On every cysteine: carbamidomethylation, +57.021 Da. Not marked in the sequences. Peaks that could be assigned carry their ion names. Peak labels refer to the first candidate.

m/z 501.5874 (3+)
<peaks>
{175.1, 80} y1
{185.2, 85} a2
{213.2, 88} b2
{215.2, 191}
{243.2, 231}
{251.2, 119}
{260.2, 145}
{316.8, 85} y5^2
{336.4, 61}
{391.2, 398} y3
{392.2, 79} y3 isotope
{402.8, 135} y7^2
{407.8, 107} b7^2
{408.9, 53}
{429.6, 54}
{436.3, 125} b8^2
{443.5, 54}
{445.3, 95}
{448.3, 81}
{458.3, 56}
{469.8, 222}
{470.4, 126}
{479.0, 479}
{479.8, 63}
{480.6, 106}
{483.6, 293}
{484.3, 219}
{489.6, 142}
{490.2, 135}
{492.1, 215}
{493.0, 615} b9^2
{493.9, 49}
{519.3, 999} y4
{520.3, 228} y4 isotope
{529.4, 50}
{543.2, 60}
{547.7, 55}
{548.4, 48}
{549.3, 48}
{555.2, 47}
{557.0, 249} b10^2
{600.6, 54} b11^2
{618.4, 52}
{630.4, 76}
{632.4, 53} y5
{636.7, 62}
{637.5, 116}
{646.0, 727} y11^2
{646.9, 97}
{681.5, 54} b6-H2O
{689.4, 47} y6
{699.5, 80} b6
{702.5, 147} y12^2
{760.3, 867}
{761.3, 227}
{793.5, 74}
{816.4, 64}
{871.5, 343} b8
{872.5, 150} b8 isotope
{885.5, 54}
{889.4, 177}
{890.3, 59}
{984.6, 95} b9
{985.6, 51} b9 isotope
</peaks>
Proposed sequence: VLVHSYN[+0.9840]GIQSER, probability 0.98
Formula: C65H103N19O22
Theoretical neutral mass: 1501.7525 Da
Precursor error: -8.1 ppm
Intensity explained: 48%
Bonds covered: 9 of 12
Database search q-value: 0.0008
Measured neutral mass: 1501.740 Da
Residues the ladder does not order: V3-Y6

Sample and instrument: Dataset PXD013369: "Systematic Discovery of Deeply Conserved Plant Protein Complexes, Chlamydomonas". Sample species: Chlamydomonas reinhardtii. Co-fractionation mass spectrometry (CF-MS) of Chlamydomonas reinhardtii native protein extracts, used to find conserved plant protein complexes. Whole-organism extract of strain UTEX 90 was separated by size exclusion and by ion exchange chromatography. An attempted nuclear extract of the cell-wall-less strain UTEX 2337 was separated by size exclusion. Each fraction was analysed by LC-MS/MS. The sample: run type: fraction series; strain: UTEX 2337 (cell wall-less); material: whole cells; extract: nuclear extract (CelLytic PN kit); method: size exclusion fractionation (BioSep-SEC-s4000), Orbitrap Fusion; fraction: 34. Proteins were cut into peptides with trypsin. Fragment masses are of low resolution, good to about 0.5 m/z.